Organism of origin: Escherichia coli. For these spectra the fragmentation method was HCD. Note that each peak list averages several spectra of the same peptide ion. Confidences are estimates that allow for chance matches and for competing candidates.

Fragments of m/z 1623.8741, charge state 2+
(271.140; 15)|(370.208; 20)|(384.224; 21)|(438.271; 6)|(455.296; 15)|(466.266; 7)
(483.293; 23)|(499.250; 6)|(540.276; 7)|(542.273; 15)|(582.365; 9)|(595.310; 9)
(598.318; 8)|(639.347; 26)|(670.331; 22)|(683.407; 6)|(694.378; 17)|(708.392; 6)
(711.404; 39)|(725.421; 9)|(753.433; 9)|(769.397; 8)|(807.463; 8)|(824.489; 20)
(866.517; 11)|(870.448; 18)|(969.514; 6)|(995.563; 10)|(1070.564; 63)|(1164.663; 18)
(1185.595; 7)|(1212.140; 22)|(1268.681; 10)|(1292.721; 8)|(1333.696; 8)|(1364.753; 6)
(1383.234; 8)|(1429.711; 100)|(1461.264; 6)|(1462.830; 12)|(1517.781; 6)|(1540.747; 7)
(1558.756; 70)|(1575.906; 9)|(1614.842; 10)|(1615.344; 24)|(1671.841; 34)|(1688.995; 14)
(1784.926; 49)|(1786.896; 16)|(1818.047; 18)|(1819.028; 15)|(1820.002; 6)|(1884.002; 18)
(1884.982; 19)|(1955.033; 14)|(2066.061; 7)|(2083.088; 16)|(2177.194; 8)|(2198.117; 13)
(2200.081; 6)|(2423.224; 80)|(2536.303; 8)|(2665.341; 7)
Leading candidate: VINGVVELPKDQAVLIEPFDTVTVQGFYR (very strong)
Modified residues: none
Formula: C150H236N36O44
Calculated mass: 3245.7336 Da
Protein: Protein YdgH (ydgH, P76177)
Protein's organism: Escherichia coli
Order taken from the database: V1-G4, P9-K10, P18-F19, G26-R29
Identified fragments:
(271.140; 15) <internal NGV>|(370.208; 20) <internal NGVV>|(384.224; 21) <b4>|(438.271; 6) <?>|(455.296; 15) <a5>|(466.266; 7) <b5-NH3>
(483.293; 23) <b5>|(499.250; 6) <?>|(540.276; 7) <internal PKDQA>|(542.273; 15) <y4>|(582.365; 9) <b6>|(595.310; 9) <?>
(598.318; 8) <?>|(639.347; 26) <internal PKDQAV>|(670.331; 22) <y5>|(683.407; 6) <a7>|(694.378; 17) <b7-NH3>|(708.392; 6) <?>
(711.404; 39) <b7>|(725.421; 9) <?>|(753.433; 9) <?>|(769.397; 8) <y6>|(807.463; 8) <b8-NH3>|(824.489; 20) <b8>
(866.517; 11) <?>|(870.448; 18) <y7>|(969.514; 6) <y8>|(995.563; 10) <?>|(1070.564; 63) <y9>|(1164.663; 18) <b11>
(1185.595; 7) <y10>|(1212.140; 22) <y21++>|(1268.681; 10) <y22++>|(1292.721; 8) <b12>|(1333.696; 8) <?>|(1364.753; 6) <?>
(1383.234; 8) <?>|(1429.711; 100) <y12>|(1461.264; 6) <?>|(1462.830; 12) <b14>|(1517.781; 6) <?>|(1540.747; 7) <y13-H2O>
(1558.756; 70) <y13>|(1575.906; 9) <b15>|(1614.842; 10) <?>|(1615.344; 24) <precursor-NH3++>|(1671.841; 34) <y14>|(1688.995; 14) <b16>
(1784.926; 49) <y15>|(1786.896; 16) <?>|(1818.047; 18) <b17>|(1819.028; 15) <b17 13C>|(1820.002; 6) <b17 13C2>|(1884.002; 18) <y16>
(1884.982; 19) <y16 13C>|(1955.033; 14) <y17>|(2066.061; 7) <y18-NH3>|(2083.088; 16) <y18>|(2177.194; 8) <b20>|(2198.117; 13) <y19>
(2200.081; 6) <?>|(2423.224; 80) <?>|(2536.303; 8) <?>|(2665.341; 7) <?>